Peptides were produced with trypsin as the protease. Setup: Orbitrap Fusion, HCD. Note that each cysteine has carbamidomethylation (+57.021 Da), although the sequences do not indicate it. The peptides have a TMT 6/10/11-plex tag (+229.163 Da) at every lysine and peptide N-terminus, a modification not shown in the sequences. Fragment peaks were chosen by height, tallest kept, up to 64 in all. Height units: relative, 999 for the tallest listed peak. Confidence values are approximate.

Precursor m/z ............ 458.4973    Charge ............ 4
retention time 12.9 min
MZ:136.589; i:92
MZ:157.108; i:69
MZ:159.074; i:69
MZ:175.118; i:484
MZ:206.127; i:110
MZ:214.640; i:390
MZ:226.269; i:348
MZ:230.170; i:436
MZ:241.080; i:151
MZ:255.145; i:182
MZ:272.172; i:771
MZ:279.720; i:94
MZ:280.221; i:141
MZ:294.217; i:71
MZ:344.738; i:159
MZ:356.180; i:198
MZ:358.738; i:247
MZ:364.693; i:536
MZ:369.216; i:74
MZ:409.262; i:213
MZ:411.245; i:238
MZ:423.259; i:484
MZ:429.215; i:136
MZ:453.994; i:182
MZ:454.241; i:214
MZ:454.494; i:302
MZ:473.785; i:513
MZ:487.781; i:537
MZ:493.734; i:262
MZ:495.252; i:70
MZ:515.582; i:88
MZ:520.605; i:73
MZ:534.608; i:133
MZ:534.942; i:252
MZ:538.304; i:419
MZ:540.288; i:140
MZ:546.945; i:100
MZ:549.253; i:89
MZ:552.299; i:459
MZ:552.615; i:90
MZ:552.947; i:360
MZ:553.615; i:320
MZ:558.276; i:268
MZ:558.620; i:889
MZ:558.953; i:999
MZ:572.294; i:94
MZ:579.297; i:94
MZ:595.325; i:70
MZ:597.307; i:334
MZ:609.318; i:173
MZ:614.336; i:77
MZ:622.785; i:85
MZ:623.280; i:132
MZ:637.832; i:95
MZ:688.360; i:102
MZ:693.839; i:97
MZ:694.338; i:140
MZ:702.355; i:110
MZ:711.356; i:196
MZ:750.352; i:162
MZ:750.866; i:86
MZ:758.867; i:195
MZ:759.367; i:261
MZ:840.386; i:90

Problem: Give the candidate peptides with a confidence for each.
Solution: KEEEENGERPR
Est. probability: 99%

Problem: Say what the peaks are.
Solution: 136.589 = y2²⁺, 157.108 = y1-H2O, 175.118 = y1, 206.127 = y3-NH3²⁺, 214.640 = y3²⁺, 230.170 = intact tag, 255.145 = y2-NH3, 272.172 = y2, 294.217 = b1²⁺, 356.180 = y6-NH3²⁺, 358.738 = b2²⁺, 364.693 = y6²⁺, 411.245 = y3-NH3, 423.259 = b3²⁺, 429.215 = y7²⁺, 453.994 = p-H2O⁴⁺, 454.241 = p-NH3⁴⁺, 454.494 = p-NH3⁴⁺ M+1, 487.781 = b4²⁺, 493.734 = y8²⁺, 520.605 = b9³⁺, 540.288 = y4-NH3, 549.253 = y9-H2O²⁺, 552.299 = b5²⁺, 597.307 = y5-NH3, 609.318 = b6²⁺, 614.336 = y5, 622.785 = y10²⁺, 637.832 = b7²⁺, 693.839 = b8-NH3²⁺, 694.338 = b8-NH3²⁺ M+1, 702.355 = b8²⁺, 711.356 = y6-NH3, 840.386 = y7-NH3

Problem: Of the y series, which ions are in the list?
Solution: y1, y2, y3, y5, y6, y7, y8 and y10.